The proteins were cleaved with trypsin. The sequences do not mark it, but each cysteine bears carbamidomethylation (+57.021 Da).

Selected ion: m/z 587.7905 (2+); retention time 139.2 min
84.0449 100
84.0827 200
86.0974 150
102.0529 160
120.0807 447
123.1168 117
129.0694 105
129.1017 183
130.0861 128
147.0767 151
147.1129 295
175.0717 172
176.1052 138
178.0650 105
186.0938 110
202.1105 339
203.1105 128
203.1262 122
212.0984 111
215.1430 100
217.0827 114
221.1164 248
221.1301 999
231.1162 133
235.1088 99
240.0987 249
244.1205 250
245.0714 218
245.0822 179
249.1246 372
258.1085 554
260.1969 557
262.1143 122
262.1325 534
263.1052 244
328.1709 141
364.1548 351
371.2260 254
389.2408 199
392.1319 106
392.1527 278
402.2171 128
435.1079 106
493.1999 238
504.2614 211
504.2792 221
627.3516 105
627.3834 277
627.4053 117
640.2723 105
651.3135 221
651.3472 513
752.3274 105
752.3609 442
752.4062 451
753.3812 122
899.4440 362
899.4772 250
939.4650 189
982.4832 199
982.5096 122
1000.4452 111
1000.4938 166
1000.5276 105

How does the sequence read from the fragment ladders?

The 2+ precursor ion, m/z 587.7905, has neutral mass 1173.566 Da.

Stepping through the y ions from the C-terminus, beginning from water plus a proton (19.018):
y1 147.1129: +128.0951 = K
y2 260.1969: +113.0840 = L/I
y3 389.2408: +129.0439 = E
y4 504.2614: +115.0206 = D
y5 651.3472: +147.0858 = F
y7 899.4440: +248.0968 = a mass that would fit F + T, or M(+15.99) + T
y8 1000.4938: +101.0498 = T
Difference between MH+ and the last y ion: 174.08 = a gap consistent with S + S

These steps get as far as <174.08>T<248.0968>FDELK, leaving the gaps open. Leu and Ile weigh the same, so both are written L.

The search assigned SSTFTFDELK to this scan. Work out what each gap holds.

174.08: SS, 174.064 by calculation
248.0968: FT, 248.116 by calculation
Its calculated mass is 1173.555 Da, and the precursor gives 1173.566.

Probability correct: 99%
Marked peaks: Imm-E-H2O = 84.0449 | Imm-K-NH3 = 84.0827 | Imm-L/I = 86.0974 | Imm-E = 102.0529 | Imm-F = 120.0807 | y1-H2O+ = 129.1017 | y1-NH3+ = 130.0861 | a2+ = 147.0767 | y1+ = 147.1129 | b2+ = 175.0717 | b3-H2O+ = 258.1085 | y2+ = 260.1969 | int TFD = 364.1548 | y3-H2O+ = 371.2260 | y3+ = 389.2408 | int TFDE = 493.1999 | y4+ = 504.2614 | y5+ = 651.3472 | y6+ = 752.3609 | y7+ = 899.4440 | y8-H2O+ = 982.4832 | y8+ = 1000.4938